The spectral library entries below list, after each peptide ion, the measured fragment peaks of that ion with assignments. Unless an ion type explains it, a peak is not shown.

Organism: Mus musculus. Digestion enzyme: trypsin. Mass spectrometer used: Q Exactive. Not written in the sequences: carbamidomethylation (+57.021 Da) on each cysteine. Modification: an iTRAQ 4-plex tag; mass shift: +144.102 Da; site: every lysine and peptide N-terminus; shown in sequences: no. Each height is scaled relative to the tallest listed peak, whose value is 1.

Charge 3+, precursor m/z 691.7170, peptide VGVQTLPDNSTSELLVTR
> pic 145.109 intensité 0.69 <intact tag>
> pic 158.092 intensité 0.18 <y1-NH3>
> pic 175.119 intensité 0.97 <y1>
> pic 185.092 intensité 0.17 <PD-CO internal>
> pic 213.087 intensité 0.33 <PD internal>
> pic 276.167 intensité 0.18 <y2>
> pic 301.199 intensité 0.18 <b2>
> pic 327.130 intensité 0.30 <PDN internal>
> pic 372.273 intensité 0.25 <a3>
> pic 375.235 intensité 0.19 <y3>
> pic 400.268 intensité 0.68 <b3>
> pic 488.321 intensité 0.27 <y4>
> pic 528.327 intensité 0.82 <b4>
> pic 601.404 intensité 0.34 <y5>
> pic 611.364 intensité 1.00 <b5-H2O>
> pic 629.377 intensité 0.76 <b5>
> pic 724.448 intensité 0.24 <b6-H2O>
> pic 730.446 intensité 0.19 <y6>
> pic 742.458 intensité 0.37 <b6>
> pic 817.480 intensité 0.55 <y7>
> pic 918.528 intensité 0.33 <y8>
> pic 1005.554 intensité 0.18 <y9>
> pic 1119.598 intensité 0.27 <y10>
> pic 1234.627 intensité 0.21 <y11>
> pic 1331.679 intensité 0.44 <y12>
Estimated confidence: very strong